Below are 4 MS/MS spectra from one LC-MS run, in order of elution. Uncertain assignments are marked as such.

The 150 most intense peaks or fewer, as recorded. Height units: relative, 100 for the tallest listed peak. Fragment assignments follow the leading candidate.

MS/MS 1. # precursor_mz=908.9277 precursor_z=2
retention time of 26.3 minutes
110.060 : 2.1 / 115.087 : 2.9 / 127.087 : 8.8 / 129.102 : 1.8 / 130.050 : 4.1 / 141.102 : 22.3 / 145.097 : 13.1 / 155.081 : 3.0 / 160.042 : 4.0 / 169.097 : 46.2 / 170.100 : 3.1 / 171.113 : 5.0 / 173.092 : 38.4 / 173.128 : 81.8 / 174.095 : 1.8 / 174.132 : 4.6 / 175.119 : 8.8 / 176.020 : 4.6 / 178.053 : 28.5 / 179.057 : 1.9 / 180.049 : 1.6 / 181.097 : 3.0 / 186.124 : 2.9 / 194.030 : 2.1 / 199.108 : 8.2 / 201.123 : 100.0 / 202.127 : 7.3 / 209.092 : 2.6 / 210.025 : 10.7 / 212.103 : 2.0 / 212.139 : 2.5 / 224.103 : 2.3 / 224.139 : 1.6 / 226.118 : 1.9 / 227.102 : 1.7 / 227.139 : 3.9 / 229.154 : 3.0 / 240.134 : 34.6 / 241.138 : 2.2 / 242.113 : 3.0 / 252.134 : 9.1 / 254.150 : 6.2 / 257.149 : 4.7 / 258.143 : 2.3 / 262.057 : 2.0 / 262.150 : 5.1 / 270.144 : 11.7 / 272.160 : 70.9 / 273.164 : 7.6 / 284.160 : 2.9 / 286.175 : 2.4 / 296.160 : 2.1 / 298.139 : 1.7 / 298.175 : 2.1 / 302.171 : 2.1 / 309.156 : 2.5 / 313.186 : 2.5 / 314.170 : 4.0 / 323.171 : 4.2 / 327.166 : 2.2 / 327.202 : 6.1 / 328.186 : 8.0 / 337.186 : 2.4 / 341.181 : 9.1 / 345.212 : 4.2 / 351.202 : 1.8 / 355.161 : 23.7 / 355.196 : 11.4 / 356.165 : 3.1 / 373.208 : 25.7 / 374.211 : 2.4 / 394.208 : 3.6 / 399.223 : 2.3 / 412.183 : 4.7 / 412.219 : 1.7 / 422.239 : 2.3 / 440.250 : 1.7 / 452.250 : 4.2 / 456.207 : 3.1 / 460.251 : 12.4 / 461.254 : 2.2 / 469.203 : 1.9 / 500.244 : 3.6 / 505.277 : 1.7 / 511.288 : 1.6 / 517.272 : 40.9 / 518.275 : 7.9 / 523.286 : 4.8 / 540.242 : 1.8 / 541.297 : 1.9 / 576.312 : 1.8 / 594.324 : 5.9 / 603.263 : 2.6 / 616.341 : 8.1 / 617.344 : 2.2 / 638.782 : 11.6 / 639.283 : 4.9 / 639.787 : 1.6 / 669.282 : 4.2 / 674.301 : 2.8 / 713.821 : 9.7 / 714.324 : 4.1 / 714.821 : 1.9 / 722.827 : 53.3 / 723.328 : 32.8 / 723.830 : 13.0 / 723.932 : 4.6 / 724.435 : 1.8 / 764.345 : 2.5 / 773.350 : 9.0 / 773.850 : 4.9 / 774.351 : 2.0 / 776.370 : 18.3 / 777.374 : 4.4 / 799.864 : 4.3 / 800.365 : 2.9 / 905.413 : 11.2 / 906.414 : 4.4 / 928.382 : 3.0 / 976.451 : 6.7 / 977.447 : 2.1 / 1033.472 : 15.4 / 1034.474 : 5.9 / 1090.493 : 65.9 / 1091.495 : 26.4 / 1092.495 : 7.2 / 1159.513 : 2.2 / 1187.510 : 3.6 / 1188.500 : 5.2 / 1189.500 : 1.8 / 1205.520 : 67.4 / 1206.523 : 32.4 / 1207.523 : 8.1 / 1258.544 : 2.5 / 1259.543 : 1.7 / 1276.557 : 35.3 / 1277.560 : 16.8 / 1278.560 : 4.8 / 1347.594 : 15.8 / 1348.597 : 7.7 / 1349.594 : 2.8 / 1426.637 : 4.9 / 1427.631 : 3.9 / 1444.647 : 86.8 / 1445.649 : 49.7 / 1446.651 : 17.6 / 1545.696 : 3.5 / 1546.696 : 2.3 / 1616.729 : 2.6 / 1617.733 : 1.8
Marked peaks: 175.119 (y(1)) | 262.150 (y(2)) | 460.251 (y(4)) | 517.272 (y(5)) | 616.341 (y(6)) | 776.370 (y(7)) | 905.413 (y(8)) | 976.451 (y(9)) | 1033.472 (y(10)) | 1090.493 (y(11)) | 1205.520 (y(12)) | 603.263 (y(12)^2) | 1276.557 (y(13)) | 638.782 (y(13)^2) | 1347.594 (y(14)) | 674.301 (y(14)^2) | 1444.647 (y(15)) | 722.827 (y(15)^2) | 1545.696 (y(16)) | 773.350 (y(16)^2) | 1616.729 (y(17)) | 201.123 (b(2)) | 272.160 (b(3)) | 373.208 (b(4)) | 541.297 (b(6)) | 500.244 (y(5)-NH3) | 1187.510 (y(12)-H2O) | 1188.500 (y(12)-NH3) | 1258.544 (y(13)-H2O) | 1426.637 (y(15)-H2O) | 713.821 (y(15)-H2O^2) | 764.345 (y(16)-H2O^2) | 799.864 (y(17)-H2O^2) | 254.150 (b(3)-H2O) | 355.196 (b(4)-H2O) | 452.250 (b(5)-H2O) | 523.286 (b(6)-H2O) | 594.324 (b(7)-H2O) | 173.128 (a(2)) | 345.212 (a(4)) | 127.087 (GP-CO internal) | 141.102 (PA-CO internal) | 145.097 (AT-CO internal) | 155.081 (GP internal) | 169.097 (PA internal) | 171.113 (TP-CO internal) | 173.092 (AT internal) | 181.097 (TP-H2O internal) | 199.108 (TP internal) | 240.134 (PAA internal) | 252.134 (ATP-H2O internal) | 270.144 (ATP internal) | 286.175 (IAT internal) | 341.181 (ATPA internal) | 355.161 (PAAN[Deamidated] internal) | 412.183 (PAAN[Deamidated]G internal) | 469.203 (PAAN[Deamidated]GG internal) | 170.100 (PA internal M+1) | 174.095 (AT internal M+1) | 174.132 (a(2) M+1) | 202.127 (b(2) M+1) | 241.138 (PAA internal M+1) | 273.164 (b(3) M+1) | 356.165 (PAAN[Deamidated] internal M+1) | 374.211 (b(4) M+1) | 461.254 (y(4) M+1) | 518.275 (y(5) M+1) | 617.344 (y(6) M+1) | 639.283 (y(13)^2 M+1) | 639.787 (y(13)^2 M+2) | 714.324 (y(15)-H2O^2 M+1) | 714.821 (y(15)-H2O^2 M+2) | 723.328 (y(15)^2 M+1) | 723.830 (y(15)^2 M+2) | 773.850 (y(16)^2 M+1) | 774.351 (y(16)^2 M+2) | 777.374 (y(7) M+1) | 800.365 (y(17)-H2O^2 M+1) | 906.414 (y(8) M+1) | 977.447 (y(9) M+1) | 1034.474 (y(10) M+1) | 1091.495 (y(11) M+1) | 1092.495 (y(11) M+2) | 1189.500 (y(12)-NH3 M+1) | 1206.523 (y(12) M+1) | 1207.523 (y(12) M+2) | 1259.543 (y(13)-H2O M+1) | 1277.560 (y(13) M+1) | 1278.560 (y(13) M+2) | 1348.597 (y(14) M+1) | 1349.594 (y(14) M+2) | 1427.631 (y(15)-H2O M+1) | 1445.649 (y(15) M+1) | 1446.651 (y(15) M+2) | 1546.696 (y(16) M+1) | 1617.733 (y(17) M+1)
Peptide matches: {"SIATPAAN[Deamidated]GGAEC[Carbamidomethyl]VGPTSR": 0.99}
Molecular formula: C73H121N23O29S | Monoisotopic mass: 1815.8421 Da | Mass error: -0.7 ppm | Intensity explained: 88% | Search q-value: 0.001

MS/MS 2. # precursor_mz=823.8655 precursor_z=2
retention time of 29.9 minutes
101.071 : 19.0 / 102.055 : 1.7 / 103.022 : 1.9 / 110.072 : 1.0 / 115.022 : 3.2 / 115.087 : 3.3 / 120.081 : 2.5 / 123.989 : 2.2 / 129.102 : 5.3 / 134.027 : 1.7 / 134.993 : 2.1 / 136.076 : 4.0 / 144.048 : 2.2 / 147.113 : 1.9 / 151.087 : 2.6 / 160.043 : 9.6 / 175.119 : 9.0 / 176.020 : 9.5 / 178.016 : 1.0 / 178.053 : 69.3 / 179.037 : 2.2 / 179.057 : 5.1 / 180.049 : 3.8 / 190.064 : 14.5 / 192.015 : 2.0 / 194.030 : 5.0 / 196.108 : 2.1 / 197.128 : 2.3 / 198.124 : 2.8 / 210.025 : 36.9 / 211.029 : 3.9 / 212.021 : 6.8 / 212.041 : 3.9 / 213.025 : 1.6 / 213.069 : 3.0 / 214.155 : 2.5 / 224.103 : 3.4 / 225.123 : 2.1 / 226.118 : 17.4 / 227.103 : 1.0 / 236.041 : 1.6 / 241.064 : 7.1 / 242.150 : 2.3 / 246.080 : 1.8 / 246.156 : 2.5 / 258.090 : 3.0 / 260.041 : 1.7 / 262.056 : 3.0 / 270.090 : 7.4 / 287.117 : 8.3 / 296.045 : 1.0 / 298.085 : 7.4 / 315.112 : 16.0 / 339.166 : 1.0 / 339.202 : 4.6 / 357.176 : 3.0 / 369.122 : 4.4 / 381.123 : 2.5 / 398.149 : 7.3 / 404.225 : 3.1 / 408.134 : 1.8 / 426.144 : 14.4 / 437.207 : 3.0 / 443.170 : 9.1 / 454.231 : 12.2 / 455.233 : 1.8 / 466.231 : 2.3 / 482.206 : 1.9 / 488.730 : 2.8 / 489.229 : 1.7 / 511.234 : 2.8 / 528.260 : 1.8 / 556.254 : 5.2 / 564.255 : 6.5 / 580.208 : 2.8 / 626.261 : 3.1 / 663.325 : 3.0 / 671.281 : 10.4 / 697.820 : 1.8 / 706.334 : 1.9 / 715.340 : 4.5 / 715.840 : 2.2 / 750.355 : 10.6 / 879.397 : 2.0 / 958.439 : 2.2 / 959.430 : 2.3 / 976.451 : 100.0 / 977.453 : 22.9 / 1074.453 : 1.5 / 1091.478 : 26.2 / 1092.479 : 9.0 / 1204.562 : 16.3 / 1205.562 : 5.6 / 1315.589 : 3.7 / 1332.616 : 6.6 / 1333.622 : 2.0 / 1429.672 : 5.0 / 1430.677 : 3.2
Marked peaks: 175.119 (y(1)) | 246.156 (y(2)) | 404.225 (y(4)) | 564.255 (y(5)) | 663.325 (y(6)) | 750.355 (y(7)) | 879.397 (y(8)) | 976.451 (y(9)) | 488.730 (y(9)^2) | 1091.478 (y(10)) | 1204.562 (y(11)) | 1332.616 (y(12)) | 1429.672 (y(13)) | 715.340 (y(13)^2) | 315.112 (b(2)) | 443.170 (b(3)) | 556.254 (b(4)) | 671.281 (b(5)) | 958.439 (y(9)-H2O) | 959.430 (y(9)-NH3) | 1074.453 (y(10)-NH3) | 1315.589 (y(12)-NH3) | 706.334 (y(13)-H2O^2) | 426.144 (b(3)-NH3) | 190.064 (a(1)) | 287.117 (a(2)) | 528.260 (a(4)) | 198.124 (PQ-CO internal) | 214.155 (QL-CO internal) | 226.118 (PQ internal) | 227.103 (PE internal) | 242.150 (QL internal) | 339.202 (PQL internal) | 357.176 (QLD internal) | 454.231 (PQLD internal) | 101.071 (Imm-Q) | 102.055 (Imm-E) | 455.233 (PQLD internal M+1) | 489.229 (y(9)^2 M+1) | 715.840 (y(13)^2 M+1) | 977.453 (y(9) M+1) | 1092.479 (y(10) M+1) | 1205.562 (y(11) M+1) | 1333.622 (y(12) M+1) | 1430.677 (y(13) M+1)
Peptide matches: {"[Carbamidomethyl]-C[Carbamidomethyl]PQLDPESVC[Carbamidomethyl]SAAR": 0.90}
Molecular formula: C65H107N21O25S2 | Monoisotopic mass: 1645.7188 Da | Mass error: -1.5 ppm | Intensity explained: 59% | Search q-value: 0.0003

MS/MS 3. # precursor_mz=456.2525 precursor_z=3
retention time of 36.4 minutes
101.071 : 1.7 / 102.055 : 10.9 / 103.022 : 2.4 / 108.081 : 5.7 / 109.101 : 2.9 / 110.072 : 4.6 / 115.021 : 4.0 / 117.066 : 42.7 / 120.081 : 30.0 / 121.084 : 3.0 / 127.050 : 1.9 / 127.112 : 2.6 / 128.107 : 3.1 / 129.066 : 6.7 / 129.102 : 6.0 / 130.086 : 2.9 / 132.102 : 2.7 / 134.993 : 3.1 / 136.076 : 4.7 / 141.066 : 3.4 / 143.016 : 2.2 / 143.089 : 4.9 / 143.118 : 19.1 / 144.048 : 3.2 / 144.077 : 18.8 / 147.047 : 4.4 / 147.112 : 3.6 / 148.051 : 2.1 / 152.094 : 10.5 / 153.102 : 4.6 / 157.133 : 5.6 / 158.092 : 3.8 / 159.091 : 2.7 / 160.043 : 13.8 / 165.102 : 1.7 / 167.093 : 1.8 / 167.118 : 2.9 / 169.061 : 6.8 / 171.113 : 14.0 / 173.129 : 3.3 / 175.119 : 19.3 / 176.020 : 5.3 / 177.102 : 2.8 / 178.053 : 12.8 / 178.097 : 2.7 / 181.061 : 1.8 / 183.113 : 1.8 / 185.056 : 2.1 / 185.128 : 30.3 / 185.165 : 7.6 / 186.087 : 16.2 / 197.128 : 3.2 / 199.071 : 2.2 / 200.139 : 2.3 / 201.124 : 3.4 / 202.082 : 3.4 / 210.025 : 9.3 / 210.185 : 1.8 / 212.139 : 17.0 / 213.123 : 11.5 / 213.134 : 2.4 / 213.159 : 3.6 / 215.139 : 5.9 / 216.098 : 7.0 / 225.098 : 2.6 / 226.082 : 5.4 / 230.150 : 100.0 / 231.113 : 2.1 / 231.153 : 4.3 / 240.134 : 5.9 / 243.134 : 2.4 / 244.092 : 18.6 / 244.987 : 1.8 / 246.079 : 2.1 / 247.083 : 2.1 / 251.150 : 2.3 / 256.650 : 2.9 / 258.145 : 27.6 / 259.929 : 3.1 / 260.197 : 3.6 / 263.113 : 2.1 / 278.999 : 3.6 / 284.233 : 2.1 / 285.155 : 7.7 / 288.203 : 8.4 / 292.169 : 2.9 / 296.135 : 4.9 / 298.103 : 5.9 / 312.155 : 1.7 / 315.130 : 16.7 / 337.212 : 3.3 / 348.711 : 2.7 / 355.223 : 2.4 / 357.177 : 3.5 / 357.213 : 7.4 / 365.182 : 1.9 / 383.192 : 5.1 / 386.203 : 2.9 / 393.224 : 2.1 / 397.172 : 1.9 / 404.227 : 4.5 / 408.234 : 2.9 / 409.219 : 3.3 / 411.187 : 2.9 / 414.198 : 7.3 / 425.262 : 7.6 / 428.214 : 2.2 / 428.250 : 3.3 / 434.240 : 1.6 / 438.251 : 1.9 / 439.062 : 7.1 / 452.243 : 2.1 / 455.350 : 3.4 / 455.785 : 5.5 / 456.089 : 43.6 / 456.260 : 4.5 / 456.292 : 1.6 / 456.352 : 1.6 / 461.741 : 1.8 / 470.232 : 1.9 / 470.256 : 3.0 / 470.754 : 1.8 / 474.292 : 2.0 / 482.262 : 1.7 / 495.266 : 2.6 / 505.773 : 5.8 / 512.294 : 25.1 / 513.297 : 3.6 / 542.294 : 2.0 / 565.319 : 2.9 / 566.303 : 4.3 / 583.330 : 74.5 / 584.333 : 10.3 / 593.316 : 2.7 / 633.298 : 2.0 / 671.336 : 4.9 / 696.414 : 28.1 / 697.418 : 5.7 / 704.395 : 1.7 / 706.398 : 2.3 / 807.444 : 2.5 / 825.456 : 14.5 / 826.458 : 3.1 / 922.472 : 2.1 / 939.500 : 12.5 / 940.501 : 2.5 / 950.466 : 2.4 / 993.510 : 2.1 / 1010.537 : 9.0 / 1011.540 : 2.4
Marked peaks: 175.119 (y(1)) | 288.203 (y(2)) | 425.262 (y(3)) | 213.134 (y(3)^2) | 512.294 (y(4)) | 256.650 (y(4)^2) | 583.330 (y(5)) | 292.169 (y(5)^2) | 696.414 (y(6)) | 348.711 (y(6)^2) | 825.456 (y(7)) | 939.500 (y(8)) | 470.256 (y(8)^2) | 1010.537 (y(9)) | 505.773 (y(9)^2) | 258.145 (b(2)) | 357.213 (b(3)) | 428.250 (b(4)) | 542.294 (b(5)) | 671.336 (b(6)) | 158.092 (y(1)-NH3) | 408.234 (y(3)-NH3) | 495.266 (y(4)-NH3) | 565.319 (y(5)-H2O) | 566.303 (y(5)-NH3) | 807.444 (y(7)-H2O) | 404.227 (y(7)-H2O^2) | 922.472 (y(8)-NH3) | 461.741 (y(8)-NH3^2) | 993.510 (y(9)-NH3) | 240.134 (b(2)-H2O) | 117.066 (a(1)) | 230.150 (a(2)) | 143.118 (VA-CO internal) | 157.133 (IA-CO internal) | 171.113 (VA internal) | 185.128 (IA internal) | 185.165 (LV-CO internal) | 186.087 (AN internal) | 213.159 (LV internal) | 215.139 (EI-CO internal) | 216.098 (NE-CO internal) | 225.098 (SH internal) | 226.082 (NE-H2O internal) | 243.134 (EI internal) | 244.092 (NE internal) | 251.150 (HL internal) | 285.155 (VAN internal) | 296.135 (ASH internal) | 315.130 (ANE internal) | 357.177 (NEI internal) | 409.219 (IASH internal) | 414.198 (VANE internal) | 428.214 (ANEI internal) | 102.055 (Imm-E) | 110.072 (Imm-H) | 231.153 (a(2) M+1) | 470.754 (y(8)^2 M+1) | 513.297 (y(4) M+1) | 584.333 (y(5) M+1) | 697.418 (y(6) M+1) | 826.458 (y(7) M+1) | 940.501 (y(8) M+1) | 1011.540 (y(9) M+1)
Peptide matches: {"[Carbamidomethyl]-SLVANEIASHLR": 0.75, "something else": 0.25}

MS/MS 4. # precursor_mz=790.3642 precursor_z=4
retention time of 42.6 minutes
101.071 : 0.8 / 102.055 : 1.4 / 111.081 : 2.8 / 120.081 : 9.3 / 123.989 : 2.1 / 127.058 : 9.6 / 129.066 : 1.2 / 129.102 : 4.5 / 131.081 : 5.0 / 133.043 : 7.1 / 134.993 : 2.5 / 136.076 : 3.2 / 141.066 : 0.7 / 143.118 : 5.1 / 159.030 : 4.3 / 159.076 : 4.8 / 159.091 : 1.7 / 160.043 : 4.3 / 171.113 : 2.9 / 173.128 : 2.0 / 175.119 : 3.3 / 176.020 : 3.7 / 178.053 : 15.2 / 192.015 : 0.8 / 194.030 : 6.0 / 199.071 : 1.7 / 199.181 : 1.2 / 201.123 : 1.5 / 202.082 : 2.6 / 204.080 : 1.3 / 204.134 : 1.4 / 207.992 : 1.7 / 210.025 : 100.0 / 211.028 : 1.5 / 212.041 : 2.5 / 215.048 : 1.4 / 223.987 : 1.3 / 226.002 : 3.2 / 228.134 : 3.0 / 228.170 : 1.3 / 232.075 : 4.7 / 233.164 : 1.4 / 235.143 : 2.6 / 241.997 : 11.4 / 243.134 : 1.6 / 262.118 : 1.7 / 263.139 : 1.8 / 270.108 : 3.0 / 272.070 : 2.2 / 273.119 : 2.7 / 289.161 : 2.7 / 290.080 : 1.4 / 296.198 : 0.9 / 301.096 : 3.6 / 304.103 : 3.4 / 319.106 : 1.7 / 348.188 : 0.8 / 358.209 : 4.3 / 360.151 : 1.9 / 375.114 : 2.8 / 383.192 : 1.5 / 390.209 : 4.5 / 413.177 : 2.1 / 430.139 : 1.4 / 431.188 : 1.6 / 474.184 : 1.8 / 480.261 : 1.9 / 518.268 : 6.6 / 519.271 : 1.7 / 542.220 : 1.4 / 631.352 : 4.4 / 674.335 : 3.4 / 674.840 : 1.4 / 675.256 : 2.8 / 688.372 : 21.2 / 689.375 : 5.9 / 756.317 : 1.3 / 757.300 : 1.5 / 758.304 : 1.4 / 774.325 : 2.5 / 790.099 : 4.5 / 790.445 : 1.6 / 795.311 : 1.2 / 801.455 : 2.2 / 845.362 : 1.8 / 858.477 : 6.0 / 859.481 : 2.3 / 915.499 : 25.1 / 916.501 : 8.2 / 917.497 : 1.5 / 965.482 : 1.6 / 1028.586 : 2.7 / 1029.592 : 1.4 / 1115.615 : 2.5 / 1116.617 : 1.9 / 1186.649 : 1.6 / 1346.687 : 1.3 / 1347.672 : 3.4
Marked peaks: 175.119 (y(1)) | 289.161 (y(2)) | 390.209 (y(3)) | 518.268 (y(4)) | 631.352 (y(5)) | 688.372 (y(6)) | 801.455 (y(7)) | 858.477 (y(8)) | 915.499 (y(9)) | 1028.586 (y(10)) | 1115.615 (y(11)) | 1186.649 (y(12)) | 1346.687 (y(13)) | 159.076 (b(2)) | 273.119 (b(3)) | 360.151 (b(4)) | 431.188 (b(5)) | 675.256 (b(7)) | 774.325 (b(8)) | 845.362 (b(9)) | 141.066 (b(2)-H2O) | 413.177 (b(5)-H2O) | 542.220 (b(6)-H2O) | 756.317 (b(8)-H2O) | 757.300 (b(8)-NH3) | 131.081 (a(2)) | 228.134 (IGG internal) | 301.096 (C[Carbamidomethyl]AS-H2O internal) | 319.106 (C[Carbamidomethyl]AS internal) | 101.071 (Imm-Q) | 102.055 (Imm-E) | 120.081 (Imm-F) | 133.043 (Imm-C(cam)) | 519.271 (y(4) M+1) | 689.375 (y(6) M+1) | 758.304 (b(8)-NH3 M+1) | 859.481 (y(8) M+1) | 916.501 (y(9) M+1) | 917.497 (y(9) M+2) | 1029.592 (y(10) M+1) | 1116.617 (y(11) M+1)
Peptide matches: {"SANSAEDVATC[Carbamidomethyl]SNNFIEC[Carbamidomethyl]ASIGGLGLQTNR via the M+2 peak": 0.98}
Molecular formula: C127H206N40O50S2 | Monoisotopic mass: 3155.4248 Da | Intensity explained: 39% | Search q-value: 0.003

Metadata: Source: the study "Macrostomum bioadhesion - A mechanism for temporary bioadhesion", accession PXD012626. Taxonomy: Macrostomum lignano. Recorded for this sample: strain: DV1; material: adhesive footprints. The enzyme used for digestion was trypsin. Data were collected with HCD fragmentation on Q Exactive.